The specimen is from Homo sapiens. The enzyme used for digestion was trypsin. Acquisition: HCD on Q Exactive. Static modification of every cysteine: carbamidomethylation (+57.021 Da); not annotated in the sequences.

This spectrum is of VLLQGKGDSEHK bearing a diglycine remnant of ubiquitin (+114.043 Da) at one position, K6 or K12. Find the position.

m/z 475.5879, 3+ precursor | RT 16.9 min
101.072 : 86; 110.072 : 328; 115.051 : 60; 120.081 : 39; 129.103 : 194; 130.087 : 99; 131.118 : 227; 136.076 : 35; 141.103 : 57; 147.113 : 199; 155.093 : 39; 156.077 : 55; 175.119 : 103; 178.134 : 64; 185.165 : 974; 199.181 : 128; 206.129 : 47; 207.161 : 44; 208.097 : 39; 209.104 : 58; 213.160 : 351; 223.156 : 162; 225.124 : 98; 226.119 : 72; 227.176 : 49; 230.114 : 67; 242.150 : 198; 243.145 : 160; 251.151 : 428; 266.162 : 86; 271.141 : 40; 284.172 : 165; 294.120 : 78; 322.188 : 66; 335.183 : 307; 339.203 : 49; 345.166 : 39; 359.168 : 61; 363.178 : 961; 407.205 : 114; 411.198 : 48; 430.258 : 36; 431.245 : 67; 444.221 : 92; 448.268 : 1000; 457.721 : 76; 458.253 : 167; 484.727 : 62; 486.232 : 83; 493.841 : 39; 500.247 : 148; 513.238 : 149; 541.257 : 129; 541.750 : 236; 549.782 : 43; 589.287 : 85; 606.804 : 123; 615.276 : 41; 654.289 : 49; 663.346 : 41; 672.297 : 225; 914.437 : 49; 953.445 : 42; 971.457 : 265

Looking at y1 at 147.113, y2 at 284.172 and y6 at 672.297, the match is with K6, not with K12. K6 is the modified position, so the peptide reads VLLQGK[GG]GDSEHK.

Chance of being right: 0.99
Peak assignments: 147.113 y1, 284.172 y2, 500.247 y4, 615.276 y5, 672.297 y6, 914.437 y7, 457.721 y7 2+, 971.457 y8, 486.232 y8 2+, 606.804 y10 2+, 663.346 y11 2+, 213.160 b2, 129.103 y1-H2O, 130.087 y1-NH3, 266.162 y2-H2O, 654.289 y6-H2O, 953.445 y8-H2O, 541.257 y9-H2O 2+, 541.750 y9-NH3 2+, 185.165 a2, 101.072 immonium Q, 110.072 immonium H